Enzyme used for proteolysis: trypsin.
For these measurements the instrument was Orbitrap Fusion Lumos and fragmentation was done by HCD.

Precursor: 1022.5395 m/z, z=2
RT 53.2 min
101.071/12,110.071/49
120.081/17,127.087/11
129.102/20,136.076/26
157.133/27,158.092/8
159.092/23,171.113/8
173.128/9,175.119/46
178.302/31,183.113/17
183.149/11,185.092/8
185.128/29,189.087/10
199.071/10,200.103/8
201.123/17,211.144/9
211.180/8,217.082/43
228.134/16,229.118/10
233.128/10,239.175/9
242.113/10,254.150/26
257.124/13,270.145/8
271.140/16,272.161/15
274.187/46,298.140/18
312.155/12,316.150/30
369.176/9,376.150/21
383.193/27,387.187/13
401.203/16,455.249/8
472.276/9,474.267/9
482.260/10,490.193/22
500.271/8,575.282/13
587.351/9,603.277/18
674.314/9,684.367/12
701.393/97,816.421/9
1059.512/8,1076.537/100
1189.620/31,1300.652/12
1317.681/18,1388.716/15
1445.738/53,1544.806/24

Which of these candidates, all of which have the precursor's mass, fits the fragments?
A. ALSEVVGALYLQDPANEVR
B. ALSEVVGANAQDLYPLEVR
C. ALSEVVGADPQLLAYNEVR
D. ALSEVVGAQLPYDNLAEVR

D, peptide ALSEVVGAQLPYDNLAEVR. Number of matched b and y ions: 10 for A, 10 for B, 10 for C and 16 for D.

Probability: 99%
Assignments: 101.071 [imm(Q)]; 136.076 [imm(Y)]; 157.133 [a2]; 158.092 [y1-NH3]; 173.128 [int LS-CO]; 175.119 [y1]; 183.113 [int LS-H2O]; 183.149 [int LP-CO]; 185.128 [b2]; 189.087 [int SE-CO]; 199.071 [int SE-H2O]; 200.103 [int AQ]; 201.123 [int LS]; 211.144 [int LP]; 217.082 [int SE]; 228.134 [int NL]; 229.118 [int EV]; 254.150 [b3-H2O]; 257.124 [int GAQ]; 272.161 [b3]; 274.187 [y2]; 298.140 [int SEV-H2O]; 316.150 [int SEV]; 376.150 [int PYD]; 383.193 [b4-H2O]; 401.203 [b4]; 472.276 [a5]; 474.267 [y4]; 482.260 [b5-H2O]; 490.193 [int PYDN]; 500.271 [b5]; 587.351 [y5]; 603.277 [int PYDNL]; 674.314 [int PYDNLA]; 684.367 [y6-NH3]; 701.393 [y6]; 816.421 [y7]; 1059.512 [y9-NH3]; 1076.537 [y9]; 1189.620 [y10]; 1300.652 [y11-NH3]; 1317.681 [y11]; 1388.716 [y12]; 1445.738 [y13]; 1544.806 [y14]